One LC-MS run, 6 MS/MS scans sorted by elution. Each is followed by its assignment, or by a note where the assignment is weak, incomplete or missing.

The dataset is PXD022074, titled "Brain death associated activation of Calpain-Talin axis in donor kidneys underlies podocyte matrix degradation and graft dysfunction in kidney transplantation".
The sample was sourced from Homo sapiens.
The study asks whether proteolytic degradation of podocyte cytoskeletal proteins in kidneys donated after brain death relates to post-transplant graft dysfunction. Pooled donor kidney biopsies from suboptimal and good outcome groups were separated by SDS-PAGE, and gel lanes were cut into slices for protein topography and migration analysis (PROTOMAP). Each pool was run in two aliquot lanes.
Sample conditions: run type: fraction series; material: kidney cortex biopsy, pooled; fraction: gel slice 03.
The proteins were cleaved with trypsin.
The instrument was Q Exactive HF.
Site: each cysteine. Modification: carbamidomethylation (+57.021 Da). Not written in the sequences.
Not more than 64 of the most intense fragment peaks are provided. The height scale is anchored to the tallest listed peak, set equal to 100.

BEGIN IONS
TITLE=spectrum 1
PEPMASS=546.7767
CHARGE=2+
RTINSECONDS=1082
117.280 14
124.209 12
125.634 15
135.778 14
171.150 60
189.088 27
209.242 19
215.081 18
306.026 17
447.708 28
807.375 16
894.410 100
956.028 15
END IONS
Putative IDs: {"VVSSCQEKR": 0.90}
Calculated monoisotopic mass: 1091.5393 Da | Share of listed intensity explained: 58%
Peak annotations: 807.375 y6, 894.410 y7 +S, 447.708 y7^2, 171.150 a2

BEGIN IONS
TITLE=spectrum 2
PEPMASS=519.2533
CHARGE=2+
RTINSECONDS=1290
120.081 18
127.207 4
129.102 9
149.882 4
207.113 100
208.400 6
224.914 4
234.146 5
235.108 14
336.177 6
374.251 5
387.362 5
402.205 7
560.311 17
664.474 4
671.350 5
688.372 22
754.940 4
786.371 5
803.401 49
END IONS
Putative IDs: {"SFDQADRAK": 0.99}
Calculated monoisotopic mass: 1036.4938 Da | Share of listed intensity explained: 88%
Peak annotations: 374.251 y3 +RAK, 560.311 y5 +AD, 688.372 y6 +Q, 803.401 y7 +D, 402.205 y7^2, 235.108 b2 +SF, 129.102 y1-18, 671.350 y6-17, 336.177 y6-17^2, 786.371 y7-17, 207.113 a2, 120.081 immonium F

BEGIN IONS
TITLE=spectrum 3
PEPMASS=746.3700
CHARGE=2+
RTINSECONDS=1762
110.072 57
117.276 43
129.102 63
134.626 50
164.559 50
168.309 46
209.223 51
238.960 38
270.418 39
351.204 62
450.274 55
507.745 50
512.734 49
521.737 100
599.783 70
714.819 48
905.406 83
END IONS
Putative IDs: {"FRSDNSPTHVGFK": 0.90}
Calculated monoisotopic mass: 1490.7266 Da | Share of listed intensity explained: 56%
Peak annotations: 351.204 y3 +GFK, 450.274 y4 +V, 905.406 b8, 521.737 b9^2 +H, 599.783 b11^2 +VG, 129.102 y1-18, 512.734 b9-18^2, 110.072 immonium H

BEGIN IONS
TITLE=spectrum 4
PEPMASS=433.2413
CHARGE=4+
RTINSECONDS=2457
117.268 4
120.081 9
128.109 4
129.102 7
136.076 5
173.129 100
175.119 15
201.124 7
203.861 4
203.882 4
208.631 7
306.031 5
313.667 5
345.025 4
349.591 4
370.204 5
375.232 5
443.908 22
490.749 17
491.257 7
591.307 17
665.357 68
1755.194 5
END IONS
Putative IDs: {"SLSLPERDKISESLR": 0.90}
Calculated monoisotopic mass: 1728.9370 Da | Share of listed intensity explained: 71%
Peak annotations: 175.119 y1 +R, 375.232 y3 +SL, 591.307 y5 +SE, 665.357 y11^2, 443.908 y11^3, 201.124 b2 +SL, 173.129 a2

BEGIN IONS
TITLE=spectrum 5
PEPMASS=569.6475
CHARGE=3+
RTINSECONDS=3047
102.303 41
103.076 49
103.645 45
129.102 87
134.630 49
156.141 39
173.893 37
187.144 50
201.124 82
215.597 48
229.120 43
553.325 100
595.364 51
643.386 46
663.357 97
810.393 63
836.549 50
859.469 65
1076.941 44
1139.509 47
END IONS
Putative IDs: {"VEMELPGDKIGLHLR": 0.90}
Calculated monoisotopic mass: 1705.9185 Da | Share of listed intensity explained: 29%
Peak annotations: 595.364 y5, 836.549 y7 +KI, 553.325 y10^2 +PGD, 229.120 b2 +VE, 201.124 a2

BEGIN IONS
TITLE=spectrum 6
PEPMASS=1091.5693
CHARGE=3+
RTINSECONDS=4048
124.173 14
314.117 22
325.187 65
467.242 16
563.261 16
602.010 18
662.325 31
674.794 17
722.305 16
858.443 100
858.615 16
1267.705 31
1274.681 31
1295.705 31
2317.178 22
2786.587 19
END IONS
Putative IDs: {"NRYEVPVPLNIPSM(+15.99)PSSTPEGQLYDVLIK": 0.60}
Peak annotations: 1274.681 y11, 563.261 b4, 662.325 b5 +V, 858.443 b7 +PV, 1295.705 b11, 1267.705 a11, 325.187 internal PLN